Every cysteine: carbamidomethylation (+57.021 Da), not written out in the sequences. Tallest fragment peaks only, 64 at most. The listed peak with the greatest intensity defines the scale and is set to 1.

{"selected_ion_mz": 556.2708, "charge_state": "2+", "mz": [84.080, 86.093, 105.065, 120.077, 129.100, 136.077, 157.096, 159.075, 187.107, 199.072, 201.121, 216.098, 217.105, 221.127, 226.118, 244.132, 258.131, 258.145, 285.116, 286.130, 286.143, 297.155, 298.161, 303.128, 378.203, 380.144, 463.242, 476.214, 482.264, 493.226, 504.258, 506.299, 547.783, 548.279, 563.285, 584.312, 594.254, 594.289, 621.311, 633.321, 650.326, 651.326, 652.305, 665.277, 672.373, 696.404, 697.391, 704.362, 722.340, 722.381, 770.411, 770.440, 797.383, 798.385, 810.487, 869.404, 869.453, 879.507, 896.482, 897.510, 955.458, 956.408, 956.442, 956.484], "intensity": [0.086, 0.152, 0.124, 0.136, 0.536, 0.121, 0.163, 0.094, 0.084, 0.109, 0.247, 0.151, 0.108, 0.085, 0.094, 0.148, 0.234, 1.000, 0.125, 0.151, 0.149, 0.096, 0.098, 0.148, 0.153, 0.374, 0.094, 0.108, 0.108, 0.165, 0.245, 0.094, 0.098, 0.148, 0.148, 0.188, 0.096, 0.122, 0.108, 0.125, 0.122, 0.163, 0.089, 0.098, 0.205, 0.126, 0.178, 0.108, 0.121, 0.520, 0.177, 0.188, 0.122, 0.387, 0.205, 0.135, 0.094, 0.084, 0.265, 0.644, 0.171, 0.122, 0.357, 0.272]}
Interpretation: GVSAFSTWEK
Estimated probability: 0.99
Molecular formula: C51H74N12O16
Precursor mass error: -6.8 ppm
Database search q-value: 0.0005
Neutral mass: 1110.527 Da
Peaks accounted for: 258.145 (y2-18), 129.100 (a2), 955.458 (y8), 157.096 (b2), 563.285 (y4), 244.132 (b3), 650.326 (b7), 797.383 (y6), 297.155 (b4-18), 226.118 (b3-18)

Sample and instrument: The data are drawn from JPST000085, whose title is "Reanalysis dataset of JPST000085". The sample comes from Homo sapiens. Conditions of this sample: strain: 585A1 induced pluripotent stem cell line; material: cells. The enzyme used for digestion was trypsin. Tandem mass spectra were obtained on TripleTOF 5600.